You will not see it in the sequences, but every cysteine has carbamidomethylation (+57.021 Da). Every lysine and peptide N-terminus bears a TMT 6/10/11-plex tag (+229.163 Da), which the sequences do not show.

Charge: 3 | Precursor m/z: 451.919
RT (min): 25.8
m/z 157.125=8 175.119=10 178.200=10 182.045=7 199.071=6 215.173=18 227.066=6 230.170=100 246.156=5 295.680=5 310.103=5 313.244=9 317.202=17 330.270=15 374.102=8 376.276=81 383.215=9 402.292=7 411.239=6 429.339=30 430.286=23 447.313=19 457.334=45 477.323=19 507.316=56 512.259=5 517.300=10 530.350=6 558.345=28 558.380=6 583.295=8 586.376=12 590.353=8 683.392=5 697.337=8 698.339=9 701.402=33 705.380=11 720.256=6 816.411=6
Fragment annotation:
175.119  y1 +R
246.156  y2 +A
383.215  y3 +H
512.259  y4 +E
583.295  y5 +A
697.337  y6 +N
317.202  b1 +S
430.286  b2 +L
558.345  b3 +Q
402.292  a2
530.350  a3
230.170  tag ion
Top hit: SLQVNAEHAR
Probability correct: 0.99
Mods: only the fixed ones
Elemental formula: C54[13C]4H97N18[15N]O18
Explained intensity: 33%
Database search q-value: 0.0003
Taxon: Mus musculus
Precursor neutral mass: 1352.735 Da
Order taken from the database: none

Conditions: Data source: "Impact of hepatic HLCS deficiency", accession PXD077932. The specimen is from Mus musculus. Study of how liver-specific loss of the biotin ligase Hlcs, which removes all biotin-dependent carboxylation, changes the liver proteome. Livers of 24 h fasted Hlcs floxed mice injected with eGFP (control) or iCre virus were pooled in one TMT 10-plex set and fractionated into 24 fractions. Conditions of this sample: run type: fraction series; material: liver; genotype: Hlcs floxed; time: 24 h fasted; tmt mix: eGFP-injected control and iCre-injected Hlcs liver knockout; fraction: 18. Protein cleavage by trypsin. Instrument used: Orbitrap Fusion Lumos. Fragmentation used: HCD.